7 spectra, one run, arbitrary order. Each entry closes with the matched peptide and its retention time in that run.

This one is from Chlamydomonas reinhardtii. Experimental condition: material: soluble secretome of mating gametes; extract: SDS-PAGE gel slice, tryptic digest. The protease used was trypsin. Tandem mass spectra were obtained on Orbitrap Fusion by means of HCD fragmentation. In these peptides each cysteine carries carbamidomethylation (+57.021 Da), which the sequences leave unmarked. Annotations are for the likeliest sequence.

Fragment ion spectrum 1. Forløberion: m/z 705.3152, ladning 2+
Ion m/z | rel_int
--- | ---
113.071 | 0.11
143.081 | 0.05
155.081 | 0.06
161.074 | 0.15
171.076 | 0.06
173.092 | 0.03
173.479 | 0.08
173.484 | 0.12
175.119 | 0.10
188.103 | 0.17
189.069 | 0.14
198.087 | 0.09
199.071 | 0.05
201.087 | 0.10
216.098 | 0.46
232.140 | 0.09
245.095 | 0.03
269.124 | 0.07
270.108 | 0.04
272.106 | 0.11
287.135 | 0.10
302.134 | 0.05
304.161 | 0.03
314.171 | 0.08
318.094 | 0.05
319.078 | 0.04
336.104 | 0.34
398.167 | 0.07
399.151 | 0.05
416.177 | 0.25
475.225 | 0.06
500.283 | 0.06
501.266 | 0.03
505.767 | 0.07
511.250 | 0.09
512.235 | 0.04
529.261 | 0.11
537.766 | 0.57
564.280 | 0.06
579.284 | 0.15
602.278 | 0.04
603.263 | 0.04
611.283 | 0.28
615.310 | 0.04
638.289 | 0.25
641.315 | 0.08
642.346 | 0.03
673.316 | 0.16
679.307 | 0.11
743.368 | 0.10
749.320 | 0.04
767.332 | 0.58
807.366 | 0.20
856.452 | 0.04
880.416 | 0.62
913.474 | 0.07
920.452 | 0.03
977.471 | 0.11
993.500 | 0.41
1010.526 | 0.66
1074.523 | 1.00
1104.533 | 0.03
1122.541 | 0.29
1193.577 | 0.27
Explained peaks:
m/z 1074.523: y9
m/z 1010.526: y9-CH4SO
m/z 537.766: y9^2
m/z 336.104: b3
m/z 611.283: y10^2
m/z 807.366: y6
m/z 673.316: precursor-CH4SO^2
m/z 579.284: y10-CH4SO^2
m/z 161.074: a2
m/z 189.069: b2
m/z 679.307: y5
m/z 977.471: y8
m/z 272.106: b3-CH4SO
m/z 175.119: y1
m/z 743.368: y6-CH4SO
m/z 287.135: y2-NH3
m/z 511.250: PGIQD internal
m/z 505.767: y9-CH4SO^2
m/z 913.474: y8-CH4SO
m/z 564.280: y4
m/z 500.283: y4-CH4SO
m/z 318.094: b3-H2O
m/z 615.310: y5-CH4SO
m/z 856.452: y7-CH4SO
m/z 603.263: b6
m/z 602.278: y10-H2O^2
m/z 304.161: y2
m/z 920.452: y7
ID: GMM[+15.9949]PGIQDM[+15.9949]LER - 0.99
Likely co-fragmented peptide: NTAELIEYNEGR [z=2] - b2 216.098, y2 232.140, b4 416.177, y4 475.225, b5 529.261, y5 638.289, b6 642.346, y6 767.332, y7 880.416, y8 993.500, y9 1122.541, y10 1193.577
Recorded at 59.8 min

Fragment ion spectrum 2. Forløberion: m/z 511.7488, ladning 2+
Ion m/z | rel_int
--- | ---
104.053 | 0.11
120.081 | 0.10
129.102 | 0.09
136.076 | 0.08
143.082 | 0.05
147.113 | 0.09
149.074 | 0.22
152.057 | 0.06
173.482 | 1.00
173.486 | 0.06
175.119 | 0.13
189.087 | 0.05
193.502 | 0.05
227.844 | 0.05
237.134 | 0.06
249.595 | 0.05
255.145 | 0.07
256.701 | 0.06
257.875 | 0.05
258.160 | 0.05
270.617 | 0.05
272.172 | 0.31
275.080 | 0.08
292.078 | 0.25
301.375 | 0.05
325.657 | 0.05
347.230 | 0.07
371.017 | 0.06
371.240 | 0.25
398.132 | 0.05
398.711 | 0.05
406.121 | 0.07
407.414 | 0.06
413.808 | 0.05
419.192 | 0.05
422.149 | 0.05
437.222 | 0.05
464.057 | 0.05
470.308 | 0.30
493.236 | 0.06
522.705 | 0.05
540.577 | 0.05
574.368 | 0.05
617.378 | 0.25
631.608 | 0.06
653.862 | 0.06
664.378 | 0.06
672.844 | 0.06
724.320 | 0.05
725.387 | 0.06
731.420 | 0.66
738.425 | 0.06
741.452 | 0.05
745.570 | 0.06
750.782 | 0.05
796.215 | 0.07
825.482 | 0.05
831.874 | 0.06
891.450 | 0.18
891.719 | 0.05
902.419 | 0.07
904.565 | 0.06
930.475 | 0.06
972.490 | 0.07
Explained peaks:
m/z 731.420: y6
m/z 272.172: y2
m/z 470.308: y4
m/z 371.240: y3
m/z 617.378: y5
m/z 292.078: b2
m/z 891.450: y7
m/z 175.119: y1
m/z 104.053: immonium M
m/z 120.081: immonium F
m/z 255.145: y2-NH3
m/z 406.121: b3
m/z 422.149: CNF internal
ID: MCNFVVPR - 0.99
Recorded at 64.9 min

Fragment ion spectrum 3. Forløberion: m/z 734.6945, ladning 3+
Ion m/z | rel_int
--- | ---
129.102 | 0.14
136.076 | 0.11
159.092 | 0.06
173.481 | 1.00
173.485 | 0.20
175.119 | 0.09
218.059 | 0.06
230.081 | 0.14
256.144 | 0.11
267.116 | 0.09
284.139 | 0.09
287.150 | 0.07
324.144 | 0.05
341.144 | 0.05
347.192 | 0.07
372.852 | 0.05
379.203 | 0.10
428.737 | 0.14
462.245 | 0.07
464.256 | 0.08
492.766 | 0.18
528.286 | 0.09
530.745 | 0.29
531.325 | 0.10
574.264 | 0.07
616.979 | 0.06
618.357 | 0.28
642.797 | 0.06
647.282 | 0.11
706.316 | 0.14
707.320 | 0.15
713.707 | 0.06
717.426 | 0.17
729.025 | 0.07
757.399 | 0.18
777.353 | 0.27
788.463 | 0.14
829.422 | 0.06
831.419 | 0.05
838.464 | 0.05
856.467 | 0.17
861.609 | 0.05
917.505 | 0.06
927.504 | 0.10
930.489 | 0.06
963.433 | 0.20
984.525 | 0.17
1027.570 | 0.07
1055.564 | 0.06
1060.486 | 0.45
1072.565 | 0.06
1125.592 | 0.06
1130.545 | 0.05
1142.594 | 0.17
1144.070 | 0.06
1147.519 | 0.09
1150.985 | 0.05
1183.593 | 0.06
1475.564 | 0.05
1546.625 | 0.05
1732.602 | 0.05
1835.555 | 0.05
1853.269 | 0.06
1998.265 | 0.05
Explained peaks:
m/z 1060.486: y8
m/z 530.745: y8^2
m/z 777.353: y6
m/z 963.433: y7
m/z 757.399: b6
m/z 492.766: b9^2
m/z 984.525: b9
m/z 1142.594: b11
m/z 856.467: b7
m/z 428.737: b7^2
m/z 706.316: y5
m/z 256.144: PW-CO internal
m/z 379.203: b6^2
m/z 927.504: b8
m/z 528.286: b10^2
m/z 284.139: PW internal
m/z 175.119: y1
m/z 1147.519: y9
m/z 464.256: b8^2
m/z 287.150: b2-NH3
m/z 462.245: y3
m/z 1027.570: a10
m/z 574.264: y9^2
m/z 729.025: precursor-NH3^3
m/z 1055.564: b10
m/z 159.092: immonium W
m/z 838.464: b7-H2O
ID: FRPNIEVAGASPWAEDTWR - 0.99
Likely co-fragmented peptide: M[+15.9949]FGFVHLYSGQEAVSSGVIR [z=3] - y5 531.325, y6 618.357, y7 717.426, y8 788.463, y9 917.505
Recorded at 97.7 min

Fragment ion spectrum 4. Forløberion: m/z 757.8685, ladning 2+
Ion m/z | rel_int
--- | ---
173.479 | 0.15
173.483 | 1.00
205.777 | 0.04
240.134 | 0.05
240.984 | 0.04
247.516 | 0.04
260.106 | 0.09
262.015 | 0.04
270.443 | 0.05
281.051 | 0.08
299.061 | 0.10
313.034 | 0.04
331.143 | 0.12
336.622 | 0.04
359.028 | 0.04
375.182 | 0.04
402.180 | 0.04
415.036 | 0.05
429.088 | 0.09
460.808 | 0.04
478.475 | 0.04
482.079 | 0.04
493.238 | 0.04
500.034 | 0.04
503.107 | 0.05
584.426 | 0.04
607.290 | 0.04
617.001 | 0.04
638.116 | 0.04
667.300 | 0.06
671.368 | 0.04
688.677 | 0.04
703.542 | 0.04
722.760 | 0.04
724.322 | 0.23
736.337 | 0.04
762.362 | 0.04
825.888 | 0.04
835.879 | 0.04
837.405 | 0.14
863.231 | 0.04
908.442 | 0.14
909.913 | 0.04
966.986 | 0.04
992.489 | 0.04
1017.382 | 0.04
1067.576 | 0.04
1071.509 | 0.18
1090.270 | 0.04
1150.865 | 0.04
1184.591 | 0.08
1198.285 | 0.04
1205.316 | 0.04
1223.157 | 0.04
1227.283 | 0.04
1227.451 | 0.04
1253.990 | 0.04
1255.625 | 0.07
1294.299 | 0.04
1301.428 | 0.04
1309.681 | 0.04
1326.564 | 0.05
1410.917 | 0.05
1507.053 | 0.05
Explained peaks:
m/z 724.322: y8
m/z 1071.509: y11
m/z 837.405: y9
m/z 908.442: y10
m/z 331.143: b3
m/z 260.106: b2
m/z 1184.591: y12
m/z 1255.625: y13
m/z 667.300: y7
m/z 607.290: b5
m/z 493.238: y5
ID: VCAIYALGSSSGSSR - 0.99
Recorded at 64.9 min

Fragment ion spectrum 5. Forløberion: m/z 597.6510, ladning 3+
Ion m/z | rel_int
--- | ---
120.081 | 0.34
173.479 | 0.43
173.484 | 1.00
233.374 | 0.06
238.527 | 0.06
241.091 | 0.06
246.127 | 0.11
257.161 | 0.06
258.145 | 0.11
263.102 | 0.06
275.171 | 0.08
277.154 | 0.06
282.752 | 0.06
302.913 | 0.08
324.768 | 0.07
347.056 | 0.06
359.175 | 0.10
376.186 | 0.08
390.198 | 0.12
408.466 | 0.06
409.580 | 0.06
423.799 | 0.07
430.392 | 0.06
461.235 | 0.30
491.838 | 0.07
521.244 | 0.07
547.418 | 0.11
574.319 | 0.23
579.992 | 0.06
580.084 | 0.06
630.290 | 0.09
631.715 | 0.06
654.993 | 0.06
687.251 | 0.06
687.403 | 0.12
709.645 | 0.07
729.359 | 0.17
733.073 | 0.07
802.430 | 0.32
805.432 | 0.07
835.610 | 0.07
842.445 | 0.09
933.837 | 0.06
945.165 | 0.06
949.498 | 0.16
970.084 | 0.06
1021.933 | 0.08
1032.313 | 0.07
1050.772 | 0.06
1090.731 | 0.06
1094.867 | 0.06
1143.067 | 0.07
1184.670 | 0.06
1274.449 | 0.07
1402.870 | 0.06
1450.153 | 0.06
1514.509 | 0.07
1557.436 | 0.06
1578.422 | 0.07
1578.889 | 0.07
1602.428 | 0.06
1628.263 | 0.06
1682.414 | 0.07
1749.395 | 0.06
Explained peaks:
m/z 120.081: immonium F
m/z 802.430: y7
m/z 461.235: y4
m/z 574.319: y5
m/z 729.359: b7
m/z 949.498: y8
m/z 390.198: y3
m/z 687.403: y6
m/z 258.145: y2-NH3
m/z 359.175: b3
m/z 842.445: b8
m/z 376.186: LFD internal
m/z 275.171: y2
m/z 257.161: y2-H2O
ID: VVCIGEALFDLIADQK - 0.99
Recorded at 127.1 min

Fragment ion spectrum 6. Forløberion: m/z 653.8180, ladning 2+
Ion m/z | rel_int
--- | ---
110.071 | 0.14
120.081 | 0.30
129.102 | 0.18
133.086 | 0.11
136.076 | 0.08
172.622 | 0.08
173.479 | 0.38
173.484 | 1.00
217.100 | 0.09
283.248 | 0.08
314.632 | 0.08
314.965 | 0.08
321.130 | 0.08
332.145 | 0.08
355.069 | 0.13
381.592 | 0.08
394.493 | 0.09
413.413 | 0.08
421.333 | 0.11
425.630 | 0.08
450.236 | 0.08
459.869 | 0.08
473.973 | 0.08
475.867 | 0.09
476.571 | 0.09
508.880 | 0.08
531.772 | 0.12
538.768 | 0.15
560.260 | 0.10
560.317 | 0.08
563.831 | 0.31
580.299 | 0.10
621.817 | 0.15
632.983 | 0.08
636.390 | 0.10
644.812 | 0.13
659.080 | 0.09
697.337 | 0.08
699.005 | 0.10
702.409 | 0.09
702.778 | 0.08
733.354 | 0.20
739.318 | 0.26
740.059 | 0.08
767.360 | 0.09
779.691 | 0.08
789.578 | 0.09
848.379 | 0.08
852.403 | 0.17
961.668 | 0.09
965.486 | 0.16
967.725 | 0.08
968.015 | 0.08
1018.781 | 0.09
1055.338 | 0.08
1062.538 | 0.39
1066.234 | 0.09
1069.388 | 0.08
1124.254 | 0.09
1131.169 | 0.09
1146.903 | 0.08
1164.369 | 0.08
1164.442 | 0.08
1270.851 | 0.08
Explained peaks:
m/z 1062.538: y9
m/z 120.081: immonium F
m/z 739.318: y6
m/z 852.403: y7
m/z 965.486: y8
m/z 621.817: precursor-CH4SO^2
m/z 644.812: precursor-H2O^2
m/z 531.772: y9^2
m/z 580.299: y10^2
m/z 217.100: a2
ID: M[+15.9949]PPLIFAGECR - 0.99
Recorded at 78.3 min

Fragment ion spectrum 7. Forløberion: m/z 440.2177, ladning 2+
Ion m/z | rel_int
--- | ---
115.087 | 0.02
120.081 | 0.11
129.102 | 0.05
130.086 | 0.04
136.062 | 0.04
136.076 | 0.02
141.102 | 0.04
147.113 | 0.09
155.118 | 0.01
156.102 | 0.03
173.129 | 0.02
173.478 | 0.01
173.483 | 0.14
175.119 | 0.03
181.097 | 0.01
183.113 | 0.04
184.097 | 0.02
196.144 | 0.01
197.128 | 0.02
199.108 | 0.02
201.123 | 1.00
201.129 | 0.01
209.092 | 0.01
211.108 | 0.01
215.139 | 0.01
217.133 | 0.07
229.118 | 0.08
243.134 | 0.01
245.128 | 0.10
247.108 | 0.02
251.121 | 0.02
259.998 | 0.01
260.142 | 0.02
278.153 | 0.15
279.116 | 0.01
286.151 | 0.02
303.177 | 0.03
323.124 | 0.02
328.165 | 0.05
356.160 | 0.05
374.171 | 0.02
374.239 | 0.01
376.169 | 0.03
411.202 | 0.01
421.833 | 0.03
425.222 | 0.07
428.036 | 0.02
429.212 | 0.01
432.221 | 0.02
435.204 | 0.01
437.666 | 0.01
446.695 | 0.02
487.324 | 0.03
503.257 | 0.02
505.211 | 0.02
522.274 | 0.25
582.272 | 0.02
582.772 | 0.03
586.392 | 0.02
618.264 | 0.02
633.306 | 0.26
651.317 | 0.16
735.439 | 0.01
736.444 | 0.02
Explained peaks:
m/z 201.123: a2
m/z 633.306: y5-H2O
m/z 522.274: y4
m/z 651.317: y5
m/z 278.153: y2
m/z 120.081: immonium F
m/z 245.128: PF internal
m/z 147.113: y1
m/z 229.118: b2
m/z 425.222: y3
m/z 217.133: PF-CO internal
m/z 129.102: y1-H2O
m/z 356.160: EPF-H2O internal
m/z 130.086: y1-NH3
m/z 376.169: PFM internal
m/z 251.121: FM-CO internal
m/z 505.211: EPFM internal
m/z 374.171: EPF internal
m/z 260.142: y2-H2O
m/z 279.116: FM internal
m/z 211.108: b2-H2O
m/z 215.139: IE-CO internal
m/z 243.134: IE internal
ID: DIEPFMK - 0.99
Recorded at 68.5 min